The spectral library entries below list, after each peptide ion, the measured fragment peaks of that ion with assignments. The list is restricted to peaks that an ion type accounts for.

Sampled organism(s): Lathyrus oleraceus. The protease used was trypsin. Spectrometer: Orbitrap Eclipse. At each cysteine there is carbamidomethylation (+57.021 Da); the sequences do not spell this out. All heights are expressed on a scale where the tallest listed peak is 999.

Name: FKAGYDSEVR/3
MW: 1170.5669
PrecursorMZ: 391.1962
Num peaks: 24
84.044 89 imm. E-H2O
84.080 375 imm. K-NH3
88.039 54 imm. D
102.055 60 imm. E
112.087 34 imm. R-NH3
120.080 999 imm. F
136.075 871 imm. Y
158.092 122 y1-NH3
175.119 496 y1
257.161 109 y2-NH3
274.188 581 y2
276.171 88 b2
385.220 101 y3-H2O
403.231 203 y3
407.155 30 internal AGYD
420.225 48 internal KAGY
472.251 45 y4-H2O
490.263 373 y4
503.750 30 y9-H2O++
587.281 85 y5-H2O
605.290 190 y5
807.370 38 y7-H2O
825.374 65 y7
896.411 67 y8
Certainty: 0.99